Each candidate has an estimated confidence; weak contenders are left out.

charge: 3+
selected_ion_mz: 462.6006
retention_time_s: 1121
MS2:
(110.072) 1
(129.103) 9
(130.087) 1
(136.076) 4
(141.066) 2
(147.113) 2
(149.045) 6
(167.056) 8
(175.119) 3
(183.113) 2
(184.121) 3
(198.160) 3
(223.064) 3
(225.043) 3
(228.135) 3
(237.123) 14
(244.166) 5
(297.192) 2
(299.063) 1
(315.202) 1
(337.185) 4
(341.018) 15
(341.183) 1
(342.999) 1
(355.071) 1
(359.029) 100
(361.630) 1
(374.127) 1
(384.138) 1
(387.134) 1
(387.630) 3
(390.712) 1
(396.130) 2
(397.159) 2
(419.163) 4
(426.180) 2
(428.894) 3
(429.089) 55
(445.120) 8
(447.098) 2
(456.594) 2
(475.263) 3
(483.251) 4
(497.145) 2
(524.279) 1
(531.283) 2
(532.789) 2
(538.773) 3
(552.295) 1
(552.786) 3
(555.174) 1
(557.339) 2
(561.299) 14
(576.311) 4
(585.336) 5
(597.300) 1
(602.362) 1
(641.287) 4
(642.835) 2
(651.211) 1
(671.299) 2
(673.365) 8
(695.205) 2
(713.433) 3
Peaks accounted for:
175.119,y(1) +R
475.263,y(4) +TQA
576.311,y(5) +T
673.365,y(6) +P
337.185,y(6)^2+
585.336,b(5)
713.433,b(6) +K
557.339,a(5)
456.594,precursor-H2O^3+
Potential peptides:
#1 RIVSEKPTTQAR, fairly confident
Mass error: +0.9 ppm | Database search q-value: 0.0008 | Protein: Coiled-coil domain-containing protein 9B (Ccdc9b, A3KGF9) | Observed mass: 1384.780 Da | Residues whose order the peaks leave open: R1-E5, T9-A11

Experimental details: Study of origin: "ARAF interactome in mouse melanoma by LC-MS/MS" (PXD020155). The sample under study is from Mus musculus. The study asks which proteins bind ARAF in NRAS-mutated mouse melanoma cells. Endogenous ARAF was immunoprecipitated from ARAF-only cells (BRAF and CRAF double knockout, 5 replicates) and from control cells with shRNA knockdown of ARAF (4 replicates). The immune complexes were compared by label-free quantitative LC-MS/MS. The sample: strain: NRAS-mutated mouse melanoma cells; material: cultured melanoma cells; medium: HAM F-12 with 10% fetal bovine serum; extract: anti-ARAF immunoprecipitation, on-bead tryptic digest. The protein sample was treated with trypsin for digestion. Spectra from Q Exactive HF-X, fragmentation method HCD.